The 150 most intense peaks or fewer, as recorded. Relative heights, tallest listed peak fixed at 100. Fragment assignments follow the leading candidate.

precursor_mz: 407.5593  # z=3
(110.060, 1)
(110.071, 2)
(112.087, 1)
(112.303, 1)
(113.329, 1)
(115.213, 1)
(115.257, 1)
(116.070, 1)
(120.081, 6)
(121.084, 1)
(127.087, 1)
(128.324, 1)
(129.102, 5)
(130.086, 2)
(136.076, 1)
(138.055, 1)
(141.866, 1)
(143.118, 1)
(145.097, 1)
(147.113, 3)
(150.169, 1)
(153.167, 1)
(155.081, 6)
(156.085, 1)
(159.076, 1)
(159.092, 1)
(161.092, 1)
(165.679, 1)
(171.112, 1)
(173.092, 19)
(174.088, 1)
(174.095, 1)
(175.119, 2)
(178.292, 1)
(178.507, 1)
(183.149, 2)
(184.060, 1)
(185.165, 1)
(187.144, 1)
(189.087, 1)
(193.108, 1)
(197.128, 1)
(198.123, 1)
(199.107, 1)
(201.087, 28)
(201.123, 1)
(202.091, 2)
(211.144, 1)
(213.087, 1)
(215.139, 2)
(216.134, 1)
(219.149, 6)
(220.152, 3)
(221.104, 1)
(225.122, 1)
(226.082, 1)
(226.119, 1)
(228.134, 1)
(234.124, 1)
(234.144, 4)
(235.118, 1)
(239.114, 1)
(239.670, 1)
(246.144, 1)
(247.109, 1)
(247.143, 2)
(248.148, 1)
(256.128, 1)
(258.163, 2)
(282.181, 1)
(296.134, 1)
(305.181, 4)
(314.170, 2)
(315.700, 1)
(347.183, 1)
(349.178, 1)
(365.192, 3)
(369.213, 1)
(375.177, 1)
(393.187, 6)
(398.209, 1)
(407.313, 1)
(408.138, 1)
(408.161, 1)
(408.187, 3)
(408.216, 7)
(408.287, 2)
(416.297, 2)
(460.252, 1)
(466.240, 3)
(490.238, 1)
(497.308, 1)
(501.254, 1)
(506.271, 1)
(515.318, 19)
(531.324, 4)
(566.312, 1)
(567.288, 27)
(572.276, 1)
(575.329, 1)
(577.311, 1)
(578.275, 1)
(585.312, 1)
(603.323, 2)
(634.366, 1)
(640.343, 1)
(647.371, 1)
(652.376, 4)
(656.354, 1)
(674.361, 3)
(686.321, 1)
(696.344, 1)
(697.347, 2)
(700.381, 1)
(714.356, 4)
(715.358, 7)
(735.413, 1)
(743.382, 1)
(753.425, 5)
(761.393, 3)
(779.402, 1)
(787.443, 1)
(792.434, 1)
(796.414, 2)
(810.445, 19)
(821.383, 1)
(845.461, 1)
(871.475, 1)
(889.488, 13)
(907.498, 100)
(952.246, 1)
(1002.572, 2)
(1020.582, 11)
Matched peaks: {"147.113": "y1 +K", "234.144": "y2 +S", "305.181": "y3 +A", "515.318": "y5 +PL", "258.163": "y5^2+", "652.376": "y6 +H", "753.425": "y7 +T", "810.445": "y8 +G", "907.498": "y9 +P", "1020.582": "y10 +L", "201.087": "b2 +AE", "314.170": "b3 +L", "129.102": "y1-H2O", "130.086": "y1-NH3", "216.134": "y2-H2O", "201.123": "y4-NH3^2+", "497.308": "y5-H2O", "634.366": "y6-H2O", "735.413": "y7-H2O", "792.434": "y8-H2O", "889.488": "y9-H2O", "1002.572": "y10-H2O", "566.312": "y11-H2O^2+", "173.092": "a2", "127.087": "internal-PG-CO", "155.081": "internal-PG", "159.076": "internal-GT", "183.149": "internal-LP-CO", "211.144": "internal-LP", "221.104": "internal-TH-H2O", "235.118": "internal-HP", "239.114": "internal-TH", "256.128": "internal-PGT", "282.181": "internal-PLA", "296.134": "internal-GTH", "369.213": "internal-LPGT", "393.187": "internal-PGTH", "490.238": "internal-PGTHP", "603.323": "internal-PGTHPL", "110.071": "imm. H", "156.085": "internal-PG 13C", "174.095": "a2 13C", "202.091": "b2 13C"}
Candidate peptides: {"AELPGTHPLASK": 0.99}
Mods: none
Molecular formula: C54H89N15O17
Precursor error: -0.0 ppm
Intensity explained: 68%
Organism: Mus musculus

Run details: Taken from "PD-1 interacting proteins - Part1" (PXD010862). Sample organism: Mus musculus. Recorded for this sample: material: CD4+ effector T cells; extract: Strep-Tactin affinity purification of PD-1 complexes. Peptides were generated by digestion with trypsin. Which instrument? Orbitrap Fusion Lumos. Fragments with a clear isotope pattern were recalculated as singly charged ions.